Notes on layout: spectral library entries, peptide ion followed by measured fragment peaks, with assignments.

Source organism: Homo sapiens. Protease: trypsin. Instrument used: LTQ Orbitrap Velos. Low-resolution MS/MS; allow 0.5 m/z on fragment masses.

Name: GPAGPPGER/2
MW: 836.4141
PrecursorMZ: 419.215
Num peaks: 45
126.9 1
154.9 2 b2
197.1 2
214.0 3
214.9 1
226.0 2 b3
244.0 2
246.0 1
255.1 1
270.0 84
270.8 8
271.9 1
278.0 1
283.0 5 b4
342.1 1
346.1 3
367.6 2
374.7 1
380.2 1
381.6 30 y8-H2O^2+
382.1 8
382.8 1
390.8 2
401.1 2
401.7 2
409.6 2
410.1 16 parent-H2O^2+
410.7 9
413.2 2
493.3 2
511.3 1
555.2 11 y5
556.1 3 y5 isotope
567.3 1
568.2 100
569.1 18
570.1 1
593.3 2
594.3 3 y6-H2O
612.2 8 y6
613.2 3 y6 isotope
624.2 8
625.3 1
683.3 5 y7
684.3 2 y7 isotope
Match confidence: 0.98